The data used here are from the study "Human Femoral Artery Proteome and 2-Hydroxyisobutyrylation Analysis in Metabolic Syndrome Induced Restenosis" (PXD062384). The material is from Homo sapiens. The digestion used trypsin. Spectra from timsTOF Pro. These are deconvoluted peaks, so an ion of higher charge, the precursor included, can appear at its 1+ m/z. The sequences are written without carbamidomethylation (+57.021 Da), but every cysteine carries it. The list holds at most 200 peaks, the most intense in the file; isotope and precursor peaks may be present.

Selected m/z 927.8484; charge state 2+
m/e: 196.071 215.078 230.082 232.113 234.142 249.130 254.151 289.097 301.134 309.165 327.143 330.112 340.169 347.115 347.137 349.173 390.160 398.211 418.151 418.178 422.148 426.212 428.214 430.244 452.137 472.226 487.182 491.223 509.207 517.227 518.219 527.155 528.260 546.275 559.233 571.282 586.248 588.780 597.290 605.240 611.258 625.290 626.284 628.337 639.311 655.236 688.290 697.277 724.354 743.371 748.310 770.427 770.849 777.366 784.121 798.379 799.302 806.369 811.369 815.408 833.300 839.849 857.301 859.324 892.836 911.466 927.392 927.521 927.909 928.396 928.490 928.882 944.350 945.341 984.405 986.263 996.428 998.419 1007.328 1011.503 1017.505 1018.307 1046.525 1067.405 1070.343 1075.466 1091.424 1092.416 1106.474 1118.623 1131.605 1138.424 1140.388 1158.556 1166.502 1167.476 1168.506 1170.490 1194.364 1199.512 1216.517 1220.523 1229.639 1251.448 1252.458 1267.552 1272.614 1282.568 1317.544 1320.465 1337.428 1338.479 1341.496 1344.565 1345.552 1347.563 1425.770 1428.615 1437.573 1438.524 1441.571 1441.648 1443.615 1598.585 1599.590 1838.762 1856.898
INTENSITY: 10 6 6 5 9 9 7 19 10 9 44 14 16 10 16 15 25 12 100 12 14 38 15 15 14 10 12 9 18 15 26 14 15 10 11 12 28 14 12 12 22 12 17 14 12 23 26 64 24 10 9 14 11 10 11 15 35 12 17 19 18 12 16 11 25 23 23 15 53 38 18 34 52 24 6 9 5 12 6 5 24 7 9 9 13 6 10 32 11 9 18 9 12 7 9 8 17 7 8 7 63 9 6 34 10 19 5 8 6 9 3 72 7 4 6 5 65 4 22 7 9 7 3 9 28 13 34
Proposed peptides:
* AWCVSCFSCSTCN[Deamidated]SK (0.98)
Modified residues: deamidation on N13 | Chemical formula: C74H111N21O27S4 | Precursor error: -1.0 ppm | Intensity explained: 26% | Backbone bonds with an ion: 11 of 14 | Species: Homo sapiens | Precursor neutral mass: 1853.682 Da | Residues the ladder does not order: A1-W2, S10-T11, S14-K15
Marked peaks: 234.142 y2, 349.173 y3, 509.207 y4, 697.277 y6, 857.301 y7, 944.350 y8, 1091.424 y9, 1251.448 y10, 1338.479 y11, 1437.573 y12, 799.302 y13 2+, 418.151 b3, 517.227 b4, 1320.465 y11-H2O, 586.248 b5-H2O, 1140.388 b9-H2O, 390.160 a3, 347.137 internal CVS, 1252.458 y10 isotope